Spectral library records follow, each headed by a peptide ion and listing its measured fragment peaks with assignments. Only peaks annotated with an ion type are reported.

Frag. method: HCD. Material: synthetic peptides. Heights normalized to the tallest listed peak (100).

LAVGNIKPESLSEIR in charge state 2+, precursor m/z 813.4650
157.134|8 "a2"
175.119|10 "y1"
185.129|19 "b2"
201.123|8 "internal SL"
271.141|14 "internal VGN"
285.155|6 "internal GNI"
288.202|18 "y2"
455.266|9 "b5"
704.395|9 "y6"
930.489|100 "y8"
1058.581|31 "y9"
1171.673|8 "y10"
1342.732|14 "y12"
Match confidence: very strong

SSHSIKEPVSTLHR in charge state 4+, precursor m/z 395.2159
110.071|32 "imm. H"
147.077|10 "a2"
156.593|8 "y2++"
169.134|47 "internal PV-CO"
175.119|34 "y1"
197.128|14 "internal PV"
213.135|6 "y3++"
225.098|20 "internal SH"
270.492|17 "y7+++"
294.119|10 "b3-H2O"
295.152|7 "y2-NH3"
307.174|14 "y5++"
312.131|16 "b3"
312.178|52 "y2"
356.709|7 "y6++"
376.192|9 "b7-H2O++"
381.152|23 "b4-H2O"
385.196|13 "b7++"
399.162|27 "b4"
405.235|18 "y7++"
425.263|32 "y3"
433.723|12 "b8++"
458.263|10 "internal SIKE"
460.751|8 "y8-H2O++"
494.236|18 "b5-H2O"
512.244|9 "b5"
526.310|24 "y4"
595.330|10 "y5-H2O"
596.319|7 "y5-NH3"
613.342|100 "y5"
712.409|26 "y6"
809.461|9 "y7"
Match confidence: very strong